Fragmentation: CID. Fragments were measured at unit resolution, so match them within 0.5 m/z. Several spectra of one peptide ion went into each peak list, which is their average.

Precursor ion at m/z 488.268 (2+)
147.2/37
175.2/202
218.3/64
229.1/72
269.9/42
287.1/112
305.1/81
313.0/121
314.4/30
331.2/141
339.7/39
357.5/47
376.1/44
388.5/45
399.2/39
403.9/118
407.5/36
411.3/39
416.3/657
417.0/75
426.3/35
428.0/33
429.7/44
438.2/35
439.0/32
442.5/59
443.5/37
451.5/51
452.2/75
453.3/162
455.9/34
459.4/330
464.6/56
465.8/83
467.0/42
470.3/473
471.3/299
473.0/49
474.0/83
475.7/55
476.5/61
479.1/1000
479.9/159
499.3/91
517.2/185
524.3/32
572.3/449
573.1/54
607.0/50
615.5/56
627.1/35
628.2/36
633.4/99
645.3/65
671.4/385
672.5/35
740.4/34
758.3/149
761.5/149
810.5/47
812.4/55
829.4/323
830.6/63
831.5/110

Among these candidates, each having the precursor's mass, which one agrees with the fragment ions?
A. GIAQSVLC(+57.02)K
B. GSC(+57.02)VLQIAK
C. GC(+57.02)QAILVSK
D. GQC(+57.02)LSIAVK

Option: B; peptide: GSC(+57.02)VLQIAK. Matched b and y ions per candidate: 3 for A, 15 for B, 6 for C and 4 for D.

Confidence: 99%
Fragment matches:
m/z 147.2: y1
m/z 287.1: b3-H2O
m/z 305.1: b3
m/z 331.2: y3
m/z 376.1: a4
m/z 416.3: y7 2+
m/z 459.4: y4
m/z 479.1: p-H2O 2+
m/z 517.2: b5
m/z 572.3: y5
m/z 628.2: b6-NH3
m/z 645.3: b6
m/z 671.4: y6
m/z 672.5: y6 isotope
m/z 740.4: b7-H2O
m/z 758.3: b7
m/z 812.4: b8-NH3
m/z 829.4: b8
m/z 830.6: b8 isotope
m/z 831.5: y7